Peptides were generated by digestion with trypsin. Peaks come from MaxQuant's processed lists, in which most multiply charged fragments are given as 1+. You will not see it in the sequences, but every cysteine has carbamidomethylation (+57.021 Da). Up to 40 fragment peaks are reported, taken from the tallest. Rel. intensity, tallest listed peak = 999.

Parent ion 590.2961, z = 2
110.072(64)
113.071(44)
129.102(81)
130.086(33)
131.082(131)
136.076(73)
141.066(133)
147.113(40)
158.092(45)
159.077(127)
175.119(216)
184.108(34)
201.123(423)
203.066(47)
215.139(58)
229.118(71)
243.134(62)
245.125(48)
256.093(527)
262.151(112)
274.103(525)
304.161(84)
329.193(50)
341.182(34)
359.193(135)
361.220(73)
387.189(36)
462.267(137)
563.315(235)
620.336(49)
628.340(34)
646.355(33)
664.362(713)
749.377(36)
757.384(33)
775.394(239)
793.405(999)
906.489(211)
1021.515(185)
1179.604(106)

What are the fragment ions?
y7 at 793.41, y6 at 664.36, b3-H2O at 256.09, b3 at 274.10, internal TV at 201.12, y7-H2O at 775.39, y5 at 563.32, y1 at 175.12, y8 at 906.49, y9 at 1021.52, y4 at 462.27, a4 at 359.19, b2-H2O at 141.07, a2 at 131.08, b2 at 159.08, y2 at 262.15, y3 at 361.22, internal DI at 229.12, internal IE at 243.13, internal IE-CO at 215.14, y2-NH3 at 245.13, internal SD at 203.07, y1-NH3 at 158.09, b4 at 387.19, y6-H2O at 646.36

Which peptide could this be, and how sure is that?
ASDIETTTVSR (confidence 99%)